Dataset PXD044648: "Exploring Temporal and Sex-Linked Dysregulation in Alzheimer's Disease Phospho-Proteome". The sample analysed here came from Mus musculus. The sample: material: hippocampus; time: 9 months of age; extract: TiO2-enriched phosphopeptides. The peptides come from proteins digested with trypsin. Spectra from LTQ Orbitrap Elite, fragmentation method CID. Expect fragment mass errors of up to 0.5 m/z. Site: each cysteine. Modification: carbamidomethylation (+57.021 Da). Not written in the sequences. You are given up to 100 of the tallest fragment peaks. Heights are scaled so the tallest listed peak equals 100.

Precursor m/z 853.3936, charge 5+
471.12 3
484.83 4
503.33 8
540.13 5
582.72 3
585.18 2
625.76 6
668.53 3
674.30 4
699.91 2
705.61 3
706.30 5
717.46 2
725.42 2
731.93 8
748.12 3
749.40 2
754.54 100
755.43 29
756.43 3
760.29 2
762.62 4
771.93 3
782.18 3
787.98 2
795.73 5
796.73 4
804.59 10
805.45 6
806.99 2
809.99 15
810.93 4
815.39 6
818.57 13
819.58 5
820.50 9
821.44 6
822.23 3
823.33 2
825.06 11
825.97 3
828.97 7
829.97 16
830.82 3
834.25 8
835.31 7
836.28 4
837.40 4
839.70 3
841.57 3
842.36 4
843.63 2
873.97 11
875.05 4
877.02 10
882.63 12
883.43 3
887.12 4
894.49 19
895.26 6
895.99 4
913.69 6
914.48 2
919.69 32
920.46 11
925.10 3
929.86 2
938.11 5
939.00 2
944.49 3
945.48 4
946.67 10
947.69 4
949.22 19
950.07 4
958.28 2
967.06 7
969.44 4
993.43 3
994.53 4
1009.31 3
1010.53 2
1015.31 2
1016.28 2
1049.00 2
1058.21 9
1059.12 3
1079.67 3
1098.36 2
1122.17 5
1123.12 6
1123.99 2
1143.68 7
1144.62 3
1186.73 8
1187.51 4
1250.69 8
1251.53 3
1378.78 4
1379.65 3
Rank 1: LSAGAAPSEES[+79.9663]PERPVEPTEEQQQQPPTEDPQFLHQAK
Probability: 0.70
Not ruled out: LSAGAAPS[+79.9663]EESPERPVEPTEEQQQQPPTEDPQFLHQAK, 0.15; other, 0.15
Localization is not certain.
Protein match: Synapse-associated protein 1 (Syap1, Q9D5V6) | Residues: 32-69
Fragment ions, taking the likeliest candidate: 754.54: y13^2, 818.57: y14^2, 882.63: y15^2, 946.67: y16^2, 829.97: b16^2, 1058.21: b20^2, 944.49: b19-98^2, 834.25: parent-98^5